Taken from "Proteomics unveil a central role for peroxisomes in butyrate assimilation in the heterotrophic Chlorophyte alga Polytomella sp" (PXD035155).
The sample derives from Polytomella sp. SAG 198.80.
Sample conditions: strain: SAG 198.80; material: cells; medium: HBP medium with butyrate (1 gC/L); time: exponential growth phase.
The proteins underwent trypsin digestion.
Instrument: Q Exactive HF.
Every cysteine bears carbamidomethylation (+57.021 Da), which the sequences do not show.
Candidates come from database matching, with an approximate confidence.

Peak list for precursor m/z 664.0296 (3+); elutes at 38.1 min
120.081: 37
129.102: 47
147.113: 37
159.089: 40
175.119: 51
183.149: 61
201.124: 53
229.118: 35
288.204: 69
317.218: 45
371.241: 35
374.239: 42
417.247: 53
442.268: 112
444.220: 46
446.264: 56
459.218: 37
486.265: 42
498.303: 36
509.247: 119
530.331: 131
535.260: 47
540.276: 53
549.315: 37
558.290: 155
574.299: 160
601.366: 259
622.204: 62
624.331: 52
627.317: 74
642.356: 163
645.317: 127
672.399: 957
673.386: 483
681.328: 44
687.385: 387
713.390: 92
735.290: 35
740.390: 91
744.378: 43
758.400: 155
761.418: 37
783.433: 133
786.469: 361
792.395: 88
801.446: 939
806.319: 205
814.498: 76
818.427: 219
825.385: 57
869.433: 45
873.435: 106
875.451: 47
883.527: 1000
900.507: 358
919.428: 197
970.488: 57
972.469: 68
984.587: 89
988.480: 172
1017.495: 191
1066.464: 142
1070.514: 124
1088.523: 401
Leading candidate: KSVQMIMTSTPIGAVEGLK
Confidence in the match: very strong, 99%
Could also be: none in contention
PTMs: none
Chemical formula: C86H152N22O27S2
Error: +1.6 ppm
Share of listed intensity explained: 32%
Protein: 3-hydroxyacyl-CoA dehydrogenase (PPAR00522_LOCUS4198, A0A7S0UTE4)
Peak labels:
120.081: 37 n/a
129.102: 47 y1-H2O
147.113: 37 y1
159.089: 40 n/a
175.119: 51 n/a
183.149: 61 n/a
201.124: 53 n/a
229.118: 35 n/a
288.204: 69 n/a
317.218: 45 y3
371.241: 35 n/a
374.239: 42 n/a
417.247: 53 n/a
442.268: 112 y9(2+)
444.220: 46 n/a
446.264: 56 y4
459.218: 37 n/a
486.265: 42 n/a
498.303: 36 n/a
509.247: 119 n/a
530.331: 131 n/a
535.260: 47 n/a
540.276: 53 n/a
549.315: 37 n/a
558.290: 155 n/a
574.299: 160 b5
601.366: 259 n/a
622.204: 62 n/a
624.331: 52 n/a
627.317: 74 n/a
642.356: 163 n/a
645.317: 127 n/a
672.399: 957 n/a
673.386: 483 y7
681.328: 44 n/a
687.385: 387 b6
713.390: 92 n/a
735.290: 35 n/a
740.390: 91 n/a
744.378: 43 n/a
758.400: 155 n/a
761.418: 37 n/a
783.433: 133 n/a
786.469: 361 y8
792.395: 88 n/a
801.446: 939 n/a
806.319: 205 n/a
814.498: 76 n/a
818.427: 219 b7
825.385: 57 n/a
869.433: 45 n/a
873.435: 106 n/a
875.451: 47 n/a
883.527: 1000 y9
900.507: 358 n/a
919.428: 197 n/a
970.488: 57 n/a
972.469: 68 n/a
984.587: 89 y10
988.480: 172 b9-H2O
1017.495: 191 n/a
1066.464: 142 n/a
1070.514: 124 n/a
1088.523: 401 n/a